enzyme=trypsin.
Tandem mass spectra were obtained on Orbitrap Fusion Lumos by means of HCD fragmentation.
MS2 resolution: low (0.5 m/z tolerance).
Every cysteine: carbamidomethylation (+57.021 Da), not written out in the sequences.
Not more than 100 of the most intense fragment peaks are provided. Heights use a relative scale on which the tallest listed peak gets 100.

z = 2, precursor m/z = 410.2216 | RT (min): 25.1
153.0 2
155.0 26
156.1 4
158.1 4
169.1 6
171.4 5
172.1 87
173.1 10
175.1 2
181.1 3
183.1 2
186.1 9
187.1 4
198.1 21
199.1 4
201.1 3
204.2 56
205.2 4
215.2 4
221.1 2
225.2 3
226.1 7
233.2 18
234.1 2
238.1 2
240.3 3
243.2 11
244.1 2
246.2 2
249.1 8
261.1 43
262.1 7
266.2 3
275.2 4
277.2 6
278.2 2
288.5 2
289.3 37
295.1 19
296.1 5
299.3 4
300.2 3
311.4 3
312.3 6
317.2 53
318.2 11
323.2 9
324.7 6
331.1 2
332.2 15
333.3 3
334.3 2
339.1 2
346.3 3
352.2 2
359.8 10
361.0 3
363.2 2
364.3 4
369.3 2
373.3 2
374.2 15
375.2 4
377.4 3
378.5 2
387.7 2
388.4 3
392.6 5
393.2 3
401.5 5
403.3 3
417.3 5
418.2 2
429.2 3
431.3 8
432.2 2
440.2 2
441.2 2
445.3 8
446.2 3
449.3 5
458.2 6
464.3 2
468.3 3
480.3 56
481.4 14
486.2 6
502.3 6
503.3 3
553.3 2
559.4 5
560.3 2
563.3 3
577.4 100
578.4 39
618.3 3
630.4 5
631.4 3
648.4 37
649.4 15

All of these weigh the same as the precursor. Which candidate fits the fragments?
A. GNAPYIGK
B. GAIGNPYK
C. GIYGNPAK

GNAPYIGK, candidate A.

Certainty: 0.99
Labelled peaks: b2-NH3 = 155.0, b2 = 172.1, y2-H2O = 186.1, y2 = 204.2, a3 = 215.2, b3-NH3 = 226.1, b3 = 243.2, y5²⁺ = 289.3, y3 = 317.2, b4-NH3 = 323.2, y4 = 480.3, y4 13C = 481.4, b5-NH3 = 486.2, y5 = 577.4, y5 13C = 578.4, y6 = 648.4, y6 13C = 649.4